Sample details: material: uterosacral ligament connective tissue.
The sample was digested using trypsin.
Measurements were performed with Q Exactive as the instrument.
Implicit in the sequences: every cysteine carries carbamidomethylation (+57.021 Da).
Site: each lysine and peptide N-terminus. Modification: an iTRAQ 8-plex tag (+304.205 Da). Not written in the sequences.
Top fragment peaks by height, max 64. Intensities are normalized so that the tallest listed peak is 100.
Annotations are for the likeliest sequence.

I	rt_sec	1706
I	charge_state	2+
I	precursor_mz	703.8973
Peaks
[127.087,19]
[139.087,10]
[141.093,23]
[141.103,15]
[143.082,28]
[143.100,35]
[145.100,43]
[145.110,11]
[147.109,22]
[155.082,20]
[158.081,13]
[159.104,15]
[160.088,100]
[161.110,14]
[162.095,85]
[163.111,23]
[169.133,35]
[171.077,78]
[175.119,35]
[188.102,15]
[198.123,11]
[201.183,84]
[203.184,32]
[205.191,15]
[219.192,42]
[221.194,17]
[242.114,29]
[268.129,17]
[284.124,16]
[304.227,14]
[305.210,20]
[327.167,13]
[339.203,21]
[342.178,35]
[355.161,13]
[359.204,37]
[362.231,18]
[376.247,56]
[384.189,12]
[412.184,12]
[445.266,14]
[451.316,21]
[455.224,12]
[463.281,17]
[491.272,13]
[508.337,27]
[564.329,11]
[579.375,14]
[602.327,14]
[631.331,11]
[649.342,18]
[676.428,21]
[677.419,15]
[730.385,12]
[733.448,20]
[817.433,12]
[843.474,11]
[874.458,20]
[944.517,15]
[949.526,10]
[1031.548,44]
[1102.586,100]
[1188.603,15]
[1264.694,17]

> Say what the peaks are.
ion	m/z
y1	175.12
y3	359.20
y6	602.33
y7	730.39
y8	843.47
y9	944.52
y10	1031.55
b1	376.25
b2	463.28
b3	564.33
b4	677.42
b7	949.53
y3-NH3	342.18
tag ion	305.21

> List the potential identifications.
ASTLQSGVPSR (0.99)

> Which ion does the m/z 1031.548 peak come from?
It is y10 at m/z 1031.548: the last 10 residues (STLQSGVPSR), charge 1+.

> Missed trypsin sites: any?
Zero.

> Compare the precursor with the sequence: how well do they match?
The mass error is -2.2 ppm, as the calculated m/z is 703.8989.